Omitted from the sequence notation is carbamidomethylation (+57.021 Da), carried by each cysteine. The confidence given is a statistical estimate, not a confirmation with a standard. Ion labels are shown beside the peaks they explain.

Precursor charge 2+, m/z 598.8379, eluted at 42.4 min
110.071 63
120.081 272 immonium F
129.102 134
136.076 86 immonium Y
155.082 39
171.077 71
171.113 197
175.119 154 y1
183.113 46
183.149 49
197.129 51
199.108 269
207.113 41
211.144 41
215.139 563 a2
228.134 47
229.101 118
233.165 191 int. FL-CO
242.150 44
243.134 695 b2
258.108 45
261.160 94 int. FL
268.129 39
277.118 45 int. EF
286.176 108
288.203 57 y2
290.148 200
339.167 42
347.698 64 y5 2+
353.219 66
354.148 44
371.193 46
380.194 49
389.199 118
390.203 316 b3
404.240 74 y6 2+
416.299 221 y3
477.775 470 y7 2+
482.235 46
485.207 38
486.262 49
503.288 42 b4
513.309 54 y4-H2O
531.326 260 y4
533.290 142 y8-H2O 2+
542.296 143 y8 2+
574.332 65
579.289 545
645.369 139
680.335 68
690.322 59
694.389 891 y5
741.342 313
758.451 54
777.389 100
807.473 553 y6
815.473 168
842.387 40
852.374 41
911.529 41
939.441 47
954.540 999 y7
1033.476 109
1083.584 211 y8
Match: LEFLYDKLR [99%]
Modifications: none
Monoisotopic mass: 1195.6601 Da
Bonds covered: 8 of 8
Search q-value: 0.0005
Organism: Homo sapiens
Order taken from the database: none

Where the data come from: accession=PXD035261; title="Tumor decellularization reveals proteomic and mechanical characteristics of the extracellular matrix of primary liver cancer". Taxonomy: Homo sapiens. The protein sample was treated with trypsin for digestion. Which instrument and fragmentation? Orbitrap Fusion Lumos and HCD.